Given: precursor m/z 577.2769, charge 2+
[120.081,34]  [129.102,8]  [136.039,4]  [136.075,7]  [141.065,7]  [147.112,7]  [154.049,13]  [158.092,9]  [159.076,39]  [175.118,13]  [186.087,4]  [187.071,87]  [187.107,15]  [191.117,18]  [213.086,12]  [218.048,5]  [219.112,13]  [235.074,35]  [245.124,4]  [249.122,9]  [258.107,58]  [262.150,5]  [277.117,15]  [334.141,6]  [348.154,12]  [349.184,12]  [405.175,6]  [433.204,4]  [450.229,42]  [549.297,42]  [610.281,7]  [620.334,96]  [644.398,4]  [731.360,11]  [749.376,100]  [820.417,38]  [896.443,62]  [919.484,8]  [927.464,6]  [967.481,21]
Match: DAAFEAVTSSR
Confidence in the match: 0.99
Lower-ranked matches: none
Modifications: none
Formula: C48H76N14O19
Calculated mass: 1152.5411 Da
Precursor mass error: -1.6 ppm
Share of listed intensity explained: 79%
Backbone bonds with an ion: 9 of 10
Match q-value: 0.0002
Protein match: Outer membrane protein TolC (tolC, Q9K2Y1)
Protein positions: 47-57
Peaks accounted for:
- 175.118: y1 +R
- 262.150: y2 +S
- 349.184: y3 +S
- 450.229: y4 +T
- 549.297: y5 +V
- 620.334: y6 +A
- 749.376: y7 +E
- 896.443: y8 +F
- 967.481: y9 +A
- 187.071: b2 +DA
- 258.107: b3 +A
- 405.175: b4 +F
- 158.092: y1-17
- 245.124: y2-17
- 433.204: y4-17
- 731.360: y7-18
- 159.076: a2
- 191.117: AF-28 internal
- 219.112: AF internal
- 249.122: FE-28 internal
- 277.117: FE internal
- 348.154: AFE internal
- 120.081: F immonium

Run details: Species: Vibrio cholerae O1 biovar El Tor str. N16961. Sample conditions: material: cell lysate immunoprecipitate; genotype: wild type with SPA-tagged vcdP over-expression plasmid; treatment: anti-FLAG pull-down; medium: LB; time: mid-log phase. For digestion, trypsin was used. Mass spectrometer Q Exactive Plus, fragmentation HCD.